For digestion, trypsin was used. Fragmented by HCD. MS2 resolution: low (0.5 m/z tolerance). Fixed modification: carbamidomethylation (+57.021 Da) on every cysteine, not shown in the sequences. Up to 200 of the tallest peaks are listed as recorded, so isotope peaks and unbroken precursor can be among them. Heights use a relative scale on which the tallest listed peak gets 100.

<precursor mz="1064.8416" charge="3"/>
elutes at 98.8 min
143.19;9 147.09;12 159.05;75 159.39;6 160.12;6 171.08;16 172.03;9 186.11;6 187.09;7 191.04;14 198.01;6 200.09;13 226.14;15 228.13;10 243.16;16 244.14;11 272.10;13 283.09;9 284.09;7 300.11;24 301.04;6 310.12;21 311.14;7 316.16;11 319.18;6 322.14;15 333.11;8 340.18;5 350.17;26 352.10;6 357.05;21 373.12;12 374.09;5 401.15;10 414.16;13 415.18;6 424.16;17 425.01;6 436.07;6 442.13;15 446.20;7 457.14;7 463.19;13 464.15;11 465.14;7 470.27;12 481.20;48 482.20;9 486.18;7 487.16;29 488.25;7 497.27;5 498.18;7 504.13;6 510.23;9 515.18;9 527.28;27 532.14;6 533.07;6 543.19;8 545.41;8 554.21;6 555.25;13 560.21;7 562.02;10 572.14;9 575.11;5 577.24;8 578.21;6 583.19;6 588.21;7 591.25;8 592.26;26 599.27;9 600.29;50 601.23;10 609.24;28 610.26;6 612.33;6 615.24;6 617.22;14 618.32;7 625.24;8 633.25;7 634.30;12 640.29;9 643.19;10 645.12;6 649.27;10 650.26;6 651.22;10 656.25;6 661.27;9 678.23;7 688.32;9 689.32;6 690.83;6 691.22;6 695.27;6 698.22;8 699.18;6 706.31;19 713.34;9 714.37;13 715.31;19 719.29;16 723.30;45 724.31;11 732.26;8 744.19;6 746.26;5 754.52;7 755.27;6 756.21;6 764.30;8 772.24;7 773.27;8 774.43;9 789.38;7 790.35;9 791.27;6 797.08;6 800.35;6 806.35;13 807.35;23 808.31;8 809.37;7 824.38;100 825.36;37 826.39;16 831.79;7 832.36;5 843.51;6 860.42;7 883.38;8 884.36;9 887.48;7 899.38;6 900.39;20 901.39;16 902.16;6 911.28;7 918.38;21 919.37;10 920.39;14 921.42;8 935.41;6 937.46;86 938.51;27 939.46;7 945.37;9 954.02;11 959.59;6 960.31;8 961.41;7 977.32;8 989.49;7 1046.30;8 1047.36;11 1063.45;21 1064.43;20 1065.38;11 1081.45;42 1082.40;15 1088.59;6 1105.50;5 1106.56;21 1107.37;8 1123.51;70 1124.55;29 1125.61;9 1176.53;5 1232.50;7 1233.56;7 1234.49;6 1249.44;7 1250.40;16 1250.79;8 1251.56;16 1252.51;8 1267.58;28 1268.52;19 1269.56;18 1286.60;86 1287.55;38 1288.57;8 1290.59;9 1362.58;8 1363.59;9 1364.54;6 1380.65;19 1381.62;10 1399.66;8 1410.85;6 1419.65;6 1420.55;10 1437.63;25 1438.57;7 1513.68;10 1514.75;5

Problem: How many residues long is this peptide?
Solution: Length: 27 residues.

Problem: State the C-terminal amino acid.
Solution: Lysine [K].

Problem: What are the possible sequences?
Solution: QGFGNIDGEYWLGLENIYWLTNQGNYK (99%)

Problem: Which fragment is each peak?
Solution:
ion	m/z
y7	824.38
y8	937.46
y10	1286.60
immonium W	159.05
y9	1123.51
b6-NH3	600.29
y4	481.20
y6	723.30
b10	1081.45
y10 M+1	1287.55
y7 M+1	825.36
y9 M+1	1124.55
b5-NH3	487.16
b11	1267.58
y5	609.24
y8 M+1	938.51
y5-NH3	592.26
b13	1437.63
y7-NH3	807.35
y2	310.12
y9-NH3	1106.56
b9	918.38
b9-H2O	900.39
b7-NH3	715.31
b11 M+1	1268.52
y6-NH3	706.31
b12	1380.65
y3	424.16
b13²⁺	719.29
b10 M+1	1082.40
y8-NH3	920.39
b6	617.22
y7-H2O	806.35
y4-H2O	463.19
b4-NH3	373.12
y1	147.09
b17²⁺	954.02
y6 M+1	724.31
b3-NH3	316.16
b6-NH3 M+1	601.23
b9 M+1	919.37
y12	1513.68
b12 M+1	1381.62
b12-NH3	1363.59
b6-H2O	599.27
y4 M+1	482.20
b7	732.26
y5-H2O	591.25
b12-H2O	1362.58
b3	333.11
y9-NH3 M+1	1107.37
y11	1399.66
y7-NH3 M+1	808.31
y8-NH3 M+1	921.42
b8	789.38
b5-NH3 M+1	488.25
b6 M+1	618.32
b13 M+1	1438.57
b5-H2O	486.18
b13-H2O	1419.65
y3 M+1	425.01
y5 M+1	610.26
b5	504.13
b2	186.11
b12-NH3 M+1	1364.54
y9-H2O	1105.50